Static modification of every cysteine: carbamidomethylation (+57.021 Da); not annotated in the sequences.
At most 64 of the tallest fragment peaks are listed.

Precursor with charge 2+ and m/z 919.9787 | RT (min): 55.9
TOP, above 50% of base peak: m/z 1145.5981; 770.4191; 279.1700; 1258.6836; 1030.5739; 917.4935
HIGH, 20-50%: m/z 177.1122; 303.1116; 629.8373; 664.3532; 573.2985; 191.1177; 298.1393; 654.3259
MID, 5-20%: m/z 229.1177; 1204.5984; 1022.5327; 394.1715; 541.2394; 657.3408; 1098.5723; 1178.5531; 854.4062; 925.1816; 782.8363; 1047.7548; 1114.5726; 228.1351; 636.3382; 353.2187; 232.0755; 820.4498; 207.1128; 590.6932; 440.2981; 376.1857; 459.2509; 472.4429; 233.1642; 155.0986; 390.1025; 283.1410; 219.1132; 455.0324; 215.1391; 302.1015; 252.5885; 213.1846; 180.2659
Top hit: VQGPQFLFLDLCAAFL (confidence 99%)
Monoisotopic mass: 1837.9437 Da; Precursor mass error: -0.5 ppm; Explained intensity: 52%; Bonds covered: 8 of 15; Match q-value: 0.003; Measured neutral mass: 1837.943 Da; Cleavage: one end was not made by the enzyme; Residues whose order the peaks leave open: V1-Q2, G3-F6, C12-A14, F15-L16
Annotated peaks:
191.1177 internal AF-CO
219.1132 internal AF
228.1351 b2
229.1177 internal LD
232.0755 internal CA
279.1700 y2
283.1410 internal QGP
303.1116 internal CAA
376.1857 internal FLD
657.3408 b6
770.4191 b7
917.4935 b8
1030.5739 b9
1145.5981 b10
1258.6836 b11

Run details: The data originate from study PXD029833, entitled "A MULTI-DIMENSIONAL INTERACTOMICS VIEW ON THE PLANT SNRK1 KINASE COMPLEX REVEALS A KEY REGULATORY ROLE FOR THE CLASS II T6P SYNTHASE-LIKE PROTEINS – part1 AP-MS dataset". The analysed material came from Arabidopsis thaliana. Protease for the digest: trypsin.